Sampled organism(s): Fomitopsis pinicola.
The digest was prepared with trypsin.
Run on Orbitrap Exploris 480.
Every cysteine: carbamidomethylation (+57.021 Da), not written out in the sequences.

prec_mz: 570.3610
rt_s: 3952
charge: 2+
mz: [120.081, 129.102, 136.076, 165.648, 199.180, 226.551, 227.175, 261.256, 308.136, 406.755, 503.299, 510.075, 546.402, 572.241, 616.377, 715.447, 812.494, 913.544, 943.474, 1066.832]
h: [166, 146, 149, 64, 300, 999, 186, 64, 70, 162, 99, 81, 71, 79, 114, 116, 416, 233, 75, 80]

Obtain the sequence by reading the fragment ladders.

With a charge of 2+, the precursor at m/z 570.3610 amounts to 1138.707 Da as a neutral molecule.

Series: y; read from: C-terminus; start: water plus a proton (19.018):
y 503.299: +484.281 = a gap, left open
y 616.377: +113.078 = L/I
y 715.447: +99.070 = V
y 812.494: +97.047 = P
y 913.544: +101.050 = T
From the last y ion to the whole peptide (MH+): 226.17 = a mass that would fit L/I + L/I

The steps fix <226.17>TPVL<484.281>, where a mass stands for residues that they leave open. I and L are not distinguished.

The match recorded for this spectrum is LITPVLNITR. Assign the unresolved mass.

LI accounts for the 226.17 gap (calc. 226.168).
NITR accounts for the 484.281 gap (calc. 484.276).
Total: 1138.707 Da calculated, 1138.707 Da from the precursor.

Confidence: 99%
Peak identities:
- 503.299: y4+
- 616.377: y5+ +L
- 715.447: y6+ +V
- 812.494: y7+ +P
- 406.755: y7++
- 913.544: y8+ +T
- 227.175: b2+ +LI
- 199.180: a2+